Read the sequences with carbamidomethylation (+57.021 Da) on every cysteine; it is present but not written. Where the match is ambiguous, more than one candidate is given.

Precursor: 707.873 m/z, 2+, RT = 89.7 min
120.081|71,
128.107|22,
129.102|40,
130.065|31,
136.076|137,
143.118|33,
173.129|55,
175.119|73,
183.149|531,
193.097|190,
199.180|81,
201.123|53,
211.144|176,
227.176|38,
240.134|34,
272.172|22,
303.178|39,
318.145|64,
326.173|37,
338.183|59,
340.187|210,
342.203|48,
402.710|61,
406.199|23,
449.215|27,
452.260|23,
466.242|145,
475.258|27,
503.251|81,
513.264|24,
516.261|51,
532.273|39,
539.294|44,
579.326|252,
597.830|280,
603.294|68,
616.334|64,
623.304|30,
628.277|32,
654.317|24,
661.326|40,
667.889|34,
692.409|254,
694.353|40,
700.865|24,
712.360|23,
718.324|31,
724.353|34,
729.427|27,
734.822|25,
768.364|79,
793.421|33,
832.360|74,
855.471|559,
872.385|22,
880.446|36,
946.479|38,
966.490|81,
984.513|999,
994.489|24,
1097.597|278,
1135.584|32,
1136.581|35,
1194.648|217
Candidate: GYPIEYLIQYR [99%]
Modifications: none; Cleavages seen: 9 of 10; Protein match: NAD-dependent epimerase/dehydratase domain-containing protein (KIW84_061756, A0A9D4W523); Observed mass: 1413.731 Da
Peaks accounted for:
120.081|71 (unassigned),
128.107|22 (unassigned),
129.102|40 (unassigned),
130.065|31 (unassigned),
136.076|137 (Imm-Y),
143.118|33 (unassigned),
173.129|55 (unassigned),
175.119|73 (y1+),
183.149|531 (PI-CO internal),
193.097|190 (a2+),
199.180|81 (LI-CO internal),
201.123|53 (unassigned),
211.144|176 (PI internal),
227.176|38 (LI internal),
240.134|34 (unassigned),
272.172|22 (unassigned),
303.178|39 (unassigned),
318.145|64 (b3+),
326.173|37 (unassigned),
338.183|59 (y2+),
340.187|210 (PIE internal),
342.203|48 (unassigned),
402.710|61 (unassigned),
406.199|23 (IEY internal),
449.215|27 (y3-NH3+),
452.260|23 (unassigned),
466.242|145 (y3+),
475.258|27 (unassigned),
503.251|81 (YPIE internal),
513.264|24 (unassigned),
516.261|51 (unassigned),
532.273|39 (unassigned),
539.294|44 (unassigned),
579.326|252 (y4+),
597.830|280 (y9++),
603.294|68 (unassigned),
616.334|64 (PIEYL internal),
623.304|30 (unassigned),
628.277|32 (unassigned),
654.317|24 (unassigned),
661.326|40 (unassigned),
667.889|34 (unassigned),
692.409|254 (y5+),
694.353|40 (unassigned),
700.865|24 (unassigned),
712.360|23 (unassigned),
718.324|31 (unassigned),
724.353|34 (unassigned),
729.427|27 (unassigned),
734.822|25 (unassigned),
768.364|79 (unassigned),
793.421|33 (unassigned),
832.360|74 (unassigned),
855.471|559 (y6+),
872.385|22 (unassigned),
880.446|36 (unassigned),
946.479|38 (unassigned),
966.490|81 (unassigned),
984.513|999 (y7+),
994.489|24 (unassigned),
1097.597|278 (y8+),
1135.584|32 (unassigned),
1136.581|35 (unassigned),
1194.648|217 (y9+)

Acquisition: organism=Lathyrus oleraceus. Proteins were proteolysed with trypsin. Mass spectrometer used: Orbitrap Eclipse.